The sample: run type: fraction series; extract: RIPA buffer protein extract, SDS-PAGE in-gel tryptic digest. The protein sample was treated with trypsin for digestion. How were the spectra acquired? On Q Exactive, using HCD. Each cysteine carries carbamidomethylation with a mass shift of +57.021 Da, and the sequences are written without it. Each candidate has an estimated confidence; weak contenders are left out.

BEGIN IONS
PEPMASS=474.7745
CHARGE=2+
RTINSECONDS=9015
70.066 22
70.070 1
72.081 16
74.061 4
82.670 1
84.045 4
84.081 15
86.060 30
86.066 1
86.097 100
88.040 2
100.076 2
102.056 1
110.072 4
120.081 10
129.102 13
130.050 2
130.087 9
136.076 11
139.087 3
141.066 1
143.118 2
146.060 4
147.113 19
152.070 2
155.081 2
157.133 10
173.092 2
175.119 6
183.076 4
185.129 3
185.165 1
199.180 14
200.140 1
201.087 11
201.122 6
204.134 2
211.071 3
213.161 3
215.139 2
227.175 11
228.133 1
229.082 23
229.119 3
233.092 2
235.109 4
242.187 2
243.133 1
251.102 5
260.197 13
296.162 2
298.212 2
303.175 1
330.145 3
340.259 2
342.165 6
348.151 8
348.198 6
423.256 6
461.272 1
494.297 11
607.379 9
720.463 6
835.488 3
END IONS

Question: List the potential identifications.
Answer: [Acetyl]-ADLIAYLK
Match confidence: 85%
Also possible: -

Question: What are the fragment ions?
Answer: immonium K-NH3 (84.081), a1 (86.060), immonium L/I (86.097), immonium D (88.040), y1-H2O (129.102), y1-NH3 (130.087), immonium Y (136.076), y1 (147.113), internal IA-CO (157.133), internal IA (185.129), internal LI-CO (199.180), a2 (201.087), internal DL-CO (201.122), b2-H2O (211.071), internal LI (227.175), b2 (229.082), internal DL (229.119), internal AY (235.109), y2-H2O (242.187), y2 (260.197), internal LIA (298.212), b3 (342.165), y3 (423.256), internal LIAY (461.272), y4 (494.297), y5 (607.379), y6 (720.463), y7 (835.488)

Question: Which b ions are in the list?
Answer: b2 and b3.

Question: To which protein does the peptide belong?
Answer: Cytochrome c (B5KFT0), residues 93 to 100; it is shared, with other genes numbering 1.

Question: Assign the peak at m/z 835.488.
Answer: m/z 835.488 is due to y7, that is, the last 7 residues (DLIAYLK), charge 1+.